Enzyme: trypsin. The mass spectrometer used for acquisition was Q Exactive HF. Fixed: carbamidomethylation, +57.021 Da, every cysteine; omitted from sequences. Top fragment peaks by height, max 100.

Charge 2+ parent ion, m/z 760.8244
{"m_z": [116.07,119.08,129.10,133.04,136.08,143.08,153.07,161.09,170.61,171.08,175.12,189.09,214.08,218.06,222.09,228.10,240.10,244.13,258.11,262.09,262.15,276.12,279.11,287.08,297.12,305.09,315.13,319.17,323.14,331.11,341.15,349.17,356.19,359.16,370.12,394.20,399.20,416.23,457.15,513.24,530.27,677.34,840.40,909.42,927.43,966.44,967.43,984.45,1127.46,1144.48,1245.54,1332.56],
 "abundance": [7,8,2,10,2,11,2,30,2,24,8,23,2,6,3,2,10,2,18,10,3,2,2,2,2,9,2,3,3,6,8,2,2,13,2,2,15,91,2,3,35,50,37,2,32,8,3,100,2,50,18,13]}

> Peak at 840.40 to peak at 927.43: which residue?
The residue mass of serine (S) is 87.03, which matches the gap of 87.03.

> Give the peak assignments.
[(175.12, "y1"), (262.15, "y2"), (319.17, "y3"), (416.23, "y4"), (530.27, "y5"), (677.34, "y6"), (840.40, "y7"), (927.43, "y8"), (984.45, "y9"), (1144.48, "y10"), (1245.54, "y11"), (1332.56, "y12"), (189.09, "b2"), (276.12, "b3"), (399.20, "y4-NH3"), (513.24, "y5-NH3"), (909.42, "y8-H2O"), (966.44, "y9-H2O"), (967.43, "y9-NH3"), (1127.46, "y10-NH3"), (171.08, "b2-H2O"), (258.11, "b3-H2O"), (359.16, "b4-H2O"), (161.09, "a2"), (218.06, "internal CG"), (262.09, "internal TC"), (287.08, "internal CGS-H2O"), (305.09, "internal CGS"), (133.04, "Imm-C(cam)"), (136.08, "Imm-Y")]

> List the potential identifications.
TSSTCGSYFNPGSR
Estimated confidence: 0.99

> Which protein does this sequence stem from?
Pancreatic alpha-amylase (AMY2A, P04746), residues 126 to 139 (other genes whose proteins hold it: 2).

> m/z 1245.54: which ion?
m/z 1245.54 is due to y11, that is, the last 11 residues (TCGSYFNPGSR), charge 1+.

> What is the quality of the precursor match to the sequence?
The computed m/z is 760.8254; the error is therefore -1.3 ppm.

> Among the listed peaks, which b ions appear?
b2 and b3.